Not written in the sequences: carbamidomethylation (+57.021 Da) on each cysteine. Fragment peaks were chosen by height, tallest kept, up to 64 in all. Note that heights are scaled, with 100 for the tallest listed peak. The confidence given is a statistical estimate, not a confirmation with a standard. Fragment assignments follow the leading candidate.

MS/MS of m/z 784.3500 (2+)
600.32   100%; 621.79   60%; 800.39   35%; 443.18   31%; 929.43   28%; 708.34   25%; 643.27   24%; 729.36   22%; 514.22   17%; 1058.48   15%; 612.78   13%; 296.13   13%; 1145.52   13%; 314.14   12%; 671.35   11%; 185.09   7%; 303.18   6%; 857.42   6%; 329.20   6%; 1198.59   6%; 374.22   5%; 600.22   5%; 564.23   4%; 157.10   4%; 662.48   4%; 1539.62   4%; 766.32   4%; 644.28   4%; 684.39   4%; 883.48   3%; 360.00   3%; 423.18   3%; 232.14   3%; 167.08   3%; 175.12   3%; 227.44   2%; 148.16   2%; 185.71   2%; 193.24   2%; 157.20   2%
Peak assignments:
internal PS-CO: 157.10
internal PS-H2O: 167.08
y1: 175.12
internal PS: 185.09
y2: 232.14
internal PSE-H2O: 296.13
y3: 303.18
internal PSE: 314.14
y4: 374.22
b4: 423.18
internal PSEE: 443.18
internal PSEEA: 514.22
y6: 600.32
y12-H2O++: 612.78
y12++: 621.79
y7: 729.36
y8: 800.39
y9: 929.43
y10: 1058.48
y11: 1145.52
Call: [-17.0265]-QDVPSEEAEPEAAGR
Confidence in the match: 99%
Modifications: cyclisation to pyroglutamate on the N-terminus | Elemental formula: C64H98N18O28 | Monoisotopic mass: 1566.6798 Da | Matched intensity: 76% | Protein's organism: Homo sapiens | Observed mass: 1566.685 Da | Residues whose order the peaks leave open: Q1-V3, P10-E11

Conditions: The sample was sourced from Homo sapiens. The proteins were cleaved with trypsin. Fragmentation was carried out by HCD.